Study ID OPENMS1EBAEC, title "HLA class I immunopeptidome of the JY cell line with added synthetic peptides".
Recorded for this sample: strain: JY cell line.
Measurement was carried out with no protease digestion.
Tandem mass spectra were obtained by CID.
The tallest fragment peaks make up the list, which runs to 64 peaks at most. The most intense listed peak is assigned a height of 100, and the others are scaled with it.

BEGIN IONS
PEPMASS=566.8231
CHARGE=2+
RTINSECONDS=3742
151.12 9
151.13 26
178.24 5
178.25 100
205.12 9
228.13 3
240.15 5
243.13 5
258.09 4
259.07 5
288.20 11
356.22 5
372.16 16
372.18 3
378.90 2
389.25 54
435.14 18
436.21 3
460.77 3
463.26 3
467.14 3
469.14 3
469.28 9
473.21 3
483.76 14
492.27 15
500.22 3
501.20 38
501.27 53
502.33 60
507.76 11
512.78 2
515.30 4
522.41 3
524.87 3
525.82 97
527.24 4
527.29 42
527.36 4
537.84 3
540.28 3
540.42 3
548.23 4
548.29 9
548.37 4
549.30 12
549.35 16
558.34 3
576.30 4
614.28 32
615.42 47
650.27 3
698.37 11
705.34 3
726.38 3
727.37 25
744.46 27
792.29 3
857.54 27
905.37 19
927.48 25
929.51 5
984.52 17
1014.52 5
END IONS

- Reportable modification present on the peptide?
  Yes, modified as follows: oxidation on M2.

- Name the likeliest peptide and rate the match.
  QM[Oxidation]LELITRL, firm, 99%

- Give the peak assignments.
  288.20 is y2 | 389.25 is y3 | 502.33 is y4 | 615.42 is y5 | 744.46 is y6 | 857.54 is y7 | 501.27 is b8 2+ | 258.09 is b2-H2O | 259.07 is b2-NH3 | 372.16 is b3-NH3 | 500.22 is b4-H2O | 501.20 is b4-NH3 | 614.28 is b5-NH3 | 726.38 is b6-H2O | 727.37 is b6-NH3 | 984.52 is b8-NH3 | 492.27 is b8-H2O 2+ | 243.13 is internal LE | 356.22 is internal LEL

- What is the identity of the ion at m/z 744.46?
  That peak, m/z 744.46, is y6: the last 6 residues (ELITRL), charge 1+.